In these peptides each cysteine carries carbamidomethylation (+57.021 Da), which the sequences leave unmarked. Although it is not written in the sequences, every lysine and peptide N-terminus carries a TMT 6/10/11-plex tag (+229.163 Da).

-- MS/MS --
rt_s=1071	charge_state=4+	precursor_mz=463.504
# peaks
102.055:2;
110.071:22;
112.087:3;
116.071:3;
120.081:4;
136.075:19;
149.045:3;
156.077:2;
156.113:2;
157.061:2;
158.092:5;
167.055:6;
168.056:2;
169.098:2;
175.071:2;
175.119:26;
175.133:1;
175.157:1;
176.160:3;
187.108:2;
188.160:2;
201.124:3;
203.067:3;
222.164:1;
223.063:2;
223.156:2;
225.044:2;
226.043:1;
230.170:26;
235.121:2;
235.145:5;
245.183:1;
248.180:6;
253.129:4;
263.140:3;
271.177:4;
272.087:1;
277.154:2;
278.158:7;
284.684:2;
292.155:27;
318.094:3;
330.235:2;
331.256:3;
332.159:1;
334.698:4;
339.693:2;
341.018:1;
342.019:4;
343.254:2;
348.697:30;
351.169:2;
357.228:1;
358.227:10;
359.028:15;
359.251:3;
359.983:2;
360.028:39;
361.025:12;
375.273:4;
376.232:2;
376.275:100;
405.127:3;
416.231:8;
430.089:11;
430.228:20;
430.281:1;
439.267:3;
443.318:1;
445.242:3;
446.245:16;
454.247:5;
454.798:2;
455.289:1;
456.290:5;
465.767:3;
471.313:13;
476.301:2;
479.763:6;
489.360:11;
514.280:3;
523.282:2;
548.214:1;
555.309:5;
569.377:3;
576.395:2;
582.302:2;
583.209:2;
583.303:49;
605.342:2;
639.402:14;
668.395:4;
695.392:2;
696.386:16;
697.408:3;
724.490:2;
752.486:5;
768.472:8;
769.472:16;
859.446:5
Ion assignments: 376.275 y1; 583.303 b3; 348.697 b4^2+; 292.155 b3^2+; 230.170 intact tag; 110.071 immonium H; 430.228 b5^2+; 136.075 immonium Y; 446.245 b2; 696.386 b4; 489.360 y2; 479.763 b6^2+; 235.145 int YV-CO; 859.446 b5; 555.309 a3; 668.395 a4; 263.140 int YV; 359.251 y1-NH3; 405.127 int SSDD; 318.094 int SDD; 203.067 int SD; 175.071 int SS; 187.108 int VS; 523.282 b7^2+; 157.061 int SS-H2O; 339.693 b4-H2O^2+; 277.154 int IY; 169.098 int VS-H2O; 245.183 y2^2+
Plausible peptides:
1) TN(+0.98)HIYVSSDDIK 98%
PTMs: deamidation on N2
Formula: C76[13C]8H133N17[15N]2O27
Matched intensity: 54%
Bond coverage: 8 of 11
Measured neutral mass: 1849.987 Da
Residues the ladder does not order: T1-N2, S8-D10

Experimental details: Biological source: Gallus gallus. Sample conditions: strain: specific-pathogen-free chicken; material: bursa of Fabricius; fraction: 5. The proteins underwent trypsin digestion. MS instrument: Q Exactive Plus | fragmentation: HCD.